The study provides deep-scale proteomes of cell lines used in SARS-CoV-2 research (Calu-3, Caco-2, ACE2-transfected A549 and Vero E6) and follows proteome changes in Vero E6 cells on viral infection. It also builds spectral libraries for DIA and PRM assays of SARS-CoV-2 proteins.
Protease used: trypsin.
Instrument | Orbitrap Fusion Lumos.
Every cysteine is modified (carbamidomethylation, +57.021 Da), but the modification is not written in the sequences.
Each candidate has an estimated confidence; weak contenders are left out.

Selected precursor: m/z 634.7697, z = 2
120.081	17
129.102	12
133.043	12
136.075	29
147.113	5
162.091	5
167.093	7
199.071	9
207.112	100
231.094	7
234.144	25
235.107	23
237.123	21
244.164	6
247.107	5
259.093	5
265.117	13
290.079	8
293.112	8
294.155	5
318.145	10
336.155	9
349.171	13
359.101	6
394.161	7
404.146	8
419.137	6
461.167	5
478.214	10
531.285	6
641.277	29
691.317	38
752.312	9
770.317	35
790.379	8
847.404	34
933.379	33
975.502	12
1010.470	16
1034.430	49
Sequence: SFTYEYEDSK (prob. 0.99)
Modified residues: none
Elemental formula: C57H77N11O22
Share of listed intensity explained: 69%
Bonds covered: 8 of 9
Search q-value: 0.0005
Order not shown by the fragments: S1-F2
Annotated peaks:
120.081	17 "Imm-F"
129.102	12 "y1-H2O+"
133.043	12 "?"
136.075	29 "Imm-Y"
147.113	5 "y1+"
162.091	5 "?"
167.093	7 "?"
199.071	9 "?"
207.112	100 "a2+"
231.094	7 "?"
234.144	25 "y2+"
235.107	23 "b2+"
237.123	21 "internal TY-CO"
244.164	6 "?"
247.107	5 "internal TY-H2O"
259.093	5 "?"
265.117	13 "internal TY"
290.079	8 "?"
293.112	8 "internal YE"
294.155	5 "?"
318.145	10 "b3-H2O+"
336.155	9 "b3+"
349.171	13 "y3+"
359.101	6 "?"
394.161	7 "internal TYE"
404.146	8 "?"
419.137	6 "?"
461.167	5 "?"
478.214	10 "y4+"
531.285	6 "?"
641.277	29 "y5+"
691.317	38 "?"
752.312	9 "y6-H2O+"
770.317	35 "y6+"
790.379	8 "?"
847.404	34 "?"
933.379	33 "y7+"
975.502	12 "?"
1010.470	16 "?"
1034.430	49 "y8+"